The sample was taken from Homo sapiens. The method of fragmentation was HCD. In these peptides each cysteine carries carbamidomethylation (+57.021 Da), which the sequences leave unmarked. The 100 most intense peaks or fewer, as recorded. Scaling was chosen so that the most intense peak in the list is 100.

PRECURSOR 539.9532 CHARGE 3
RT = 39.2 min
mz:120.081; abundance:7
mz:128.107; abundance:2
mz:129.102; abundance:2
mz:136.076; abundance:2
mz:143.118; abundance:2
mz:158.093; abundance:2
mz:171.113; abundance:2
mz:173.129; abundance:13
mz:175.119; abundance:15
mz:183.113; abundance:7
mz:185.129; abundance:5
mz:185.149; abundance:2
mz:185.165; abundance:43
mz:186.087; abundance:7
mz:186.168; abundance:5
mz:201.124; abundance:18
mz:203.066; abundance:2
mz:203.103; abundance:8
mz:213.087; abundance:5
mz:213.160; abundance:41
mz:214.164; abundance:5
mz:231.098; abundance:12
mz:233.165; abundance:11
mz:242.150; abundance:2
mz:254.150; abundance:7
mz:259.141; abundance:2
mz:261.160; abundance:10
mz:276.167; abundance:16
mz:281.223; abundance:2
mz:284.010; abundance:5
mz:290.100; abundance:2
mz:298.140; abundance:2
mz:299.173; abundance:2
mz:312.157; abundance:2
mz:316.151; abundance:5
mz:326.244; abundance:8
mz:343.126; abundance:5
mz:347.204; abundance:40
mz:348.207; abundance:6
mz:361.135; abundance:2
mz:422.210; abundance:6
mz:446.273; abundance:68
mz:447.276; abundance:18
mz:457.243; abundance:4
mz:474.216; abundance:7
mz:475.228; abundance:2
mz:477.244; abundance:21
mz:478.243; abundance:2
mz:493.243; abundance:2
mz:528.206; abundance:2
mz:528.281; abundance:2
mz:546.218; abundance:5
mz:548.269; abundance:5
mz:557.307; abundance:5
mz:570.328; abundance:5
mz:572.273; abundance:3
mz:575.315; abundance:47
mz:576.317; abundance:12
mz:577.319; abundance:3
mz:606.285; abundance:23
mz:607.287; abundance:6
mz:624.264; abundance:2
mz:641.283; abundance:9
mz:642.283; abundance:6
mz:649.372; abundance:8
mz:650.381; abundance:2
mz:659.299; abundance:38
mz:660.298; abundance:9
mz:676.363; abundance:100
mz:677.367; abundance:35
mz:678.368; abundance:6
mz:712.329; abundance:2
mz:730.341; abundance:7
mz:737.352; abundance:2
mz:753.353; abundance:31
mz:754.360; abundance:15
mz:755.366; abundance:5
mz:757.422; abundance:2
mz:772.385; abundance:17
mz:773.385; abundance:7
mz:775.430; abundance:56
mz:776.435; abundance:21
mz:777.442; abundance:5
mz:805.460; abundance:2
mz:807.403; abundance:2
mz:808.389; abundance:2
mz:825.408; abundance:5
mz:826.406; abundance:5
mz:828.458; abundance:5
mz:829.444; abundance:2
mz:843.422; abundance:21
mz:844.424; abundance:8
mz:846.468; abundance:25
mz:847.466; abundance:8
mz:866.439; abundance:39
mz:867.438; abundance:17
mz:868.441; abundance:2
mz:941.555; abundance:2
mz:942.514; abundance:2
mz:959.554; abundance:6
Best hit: ISDSAGQLAVTEVATR (confidence 99%)
PTMs: none | Chemical formula: C67H116N20O26 | Mass error: +0.5 ppm | Share of listed intensity explained: 65% | Source protein: Advillin (AVIL, O75366) | Protein's organism: Homo sapiens | Order taken from the database: I1-S2, S4-A5, G6-Q7
What each peak is: y1 at 175.119 | y2 at 276.167 | y3 at 347.204 | y4 at 446.273 | y5 at 575.315 | y6 at 676.363 | y7 at 775.430 | y8 at 846.468 | y9 at 959.554 | b2 at 201.124 | b3 at 316.151 | b5 at 474.216 | b7 at 659.299 | b8 at 772.385 | b9 at 843.422 | y1-NH3 at 158.093 | y2-NH3 at 259.141 | y5-H2O at 557.307 | y7-H2O at 757.422 | y8-H2O at 828.458 | y8-NH3 at 829.444 | b2-H2O at 183.113 | b3-H2O at 298.140 | b7-H2O at 641.283 | b9-H2O at 825.408 | a2 at 173.129 | AV-CO internal at 143.118 | AV internal at 171.113 | LA internal at 185.129 | GQ internal at 186.087 | SD internal at 203.066 | TE-CO internal at 203.103 | TE-H2O internal at 213.087 | TE internal at 231.098 | QL internal at 242.150 | SDS internal at 290.100 | GQL internal at 299.173 | SDSA internal at 361.135 | y3 M+1 at 348.207 | y4 M+1 at 447.276 | y5 M+1 at 576.317 | y5 M+2 at 577.319 | b7-H2O M+1 at 642.283 | b7 M+1 at 660.298 | y6 M+1 at 677.367 | y6 M+2 at 678.368 | b8 M+1 at 773.385 | y7 M+1 at 776.435 | y7 M+2 at 777.442 | b9 M+1 at 844.424 | y8 M+1 at 847.466